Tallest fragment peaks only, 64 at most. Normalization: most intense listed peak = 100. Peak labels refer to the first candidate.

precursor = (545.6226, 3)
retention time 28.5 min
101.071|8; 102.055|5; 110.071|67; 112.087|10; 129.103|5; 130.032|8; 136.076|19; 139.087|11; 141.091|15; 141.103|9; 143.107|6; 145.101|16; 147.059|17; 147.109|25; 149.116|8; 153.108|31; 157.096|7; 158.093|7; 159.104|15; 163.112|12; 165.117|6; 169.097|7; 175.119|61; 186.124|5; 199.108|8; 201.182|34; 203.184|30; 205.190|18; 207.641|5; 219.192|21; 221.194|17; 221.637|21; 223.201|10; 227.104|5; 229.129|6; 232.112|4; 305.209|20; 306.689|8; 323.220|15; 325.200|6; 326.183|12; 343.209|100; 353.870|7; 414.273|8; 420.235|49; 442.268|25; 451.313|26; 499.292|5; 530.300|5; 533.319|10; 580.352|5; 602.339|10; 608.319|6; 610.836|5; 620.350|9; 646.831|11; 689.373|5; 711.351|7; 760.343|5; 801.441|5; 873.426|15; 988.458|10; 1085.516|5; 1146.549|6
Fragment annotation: imm(R-17) = 112.087, y1-17 = 158.093, y1 = 175.119, y2-17 = 229.129, y3-18 = 325.200, y3-17 = 326.183, y3 = 343.209, b1 = 420.235, b2 = 533.319, b3-18 = 602.339, y10^2 = 608.319, b3 = 620.350, b8^2 = 646.831, y6-17 = 711.351, y9-17 = 1085.516
Shortlist: {"(+304.21)-DISC(+71.04)LNRDPAR": "65%"}

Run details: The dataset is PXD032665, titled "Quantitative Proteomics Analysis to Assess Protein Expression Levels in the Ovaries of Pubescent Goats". The origin of the sample is Capra hircus. Experimental condition: strain: Anhui white goat; material: ovary; itraq mix: prepubertal and pubertal ovaries. Protein digestion was performed with trypsin. Instrument | Q Exactive HF.